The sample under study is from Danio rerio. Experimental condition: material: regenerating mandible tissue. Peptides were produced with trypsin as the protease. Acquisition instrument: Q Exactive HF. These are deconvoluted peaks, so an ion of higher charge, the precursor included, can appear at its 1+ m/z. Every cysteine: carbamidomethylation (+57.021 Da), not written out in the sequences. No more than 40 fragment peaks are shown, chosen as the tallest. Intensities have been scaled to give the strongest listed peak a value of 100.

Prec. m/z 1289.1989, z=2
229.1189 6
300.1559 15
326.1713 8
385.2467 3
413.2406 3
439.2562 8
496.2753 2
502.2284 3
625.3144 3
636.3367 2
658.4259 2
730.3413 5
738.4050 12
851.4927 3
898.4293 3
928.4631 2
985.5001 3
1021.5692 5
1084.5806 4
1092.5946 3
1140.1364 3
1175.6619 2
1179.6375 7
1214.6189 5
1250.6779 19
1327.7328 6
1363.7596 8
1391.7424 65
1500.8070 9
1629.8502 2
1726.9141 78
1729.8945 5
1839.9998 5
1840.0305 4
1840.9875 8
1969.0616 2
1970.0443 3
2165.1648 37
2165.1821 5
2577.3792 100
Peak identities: 229.1189 b2+; 300.1559 b3+; 326.1713 internal PVE; 385.2467 a4+; 413.2406 b4+; 439.2562 internal LPVE; 658.4259 y6+; 738.4050 b7+; 851.4927 b8+; 1021.5692 y9+; 1179.6375 y11+; 1250.6779 y12+; 1327.7328 b12+; 1363.7596 y13+; 1500.8070 y14+; 1629.8502 y15+; 1726.9141 y16+; 1839.9998 y17+; 1840.9875 y17+ iso1; 2165.1648 y20+
Candidate peptides:
1. VEALPVELPEHIASASFETLAVVR | 99%
Modifications: none
Calculated monoisotopic mass: 2576.3850 Da
Share of listed intensity explained: 52%
Observed mass: 2576.383 Da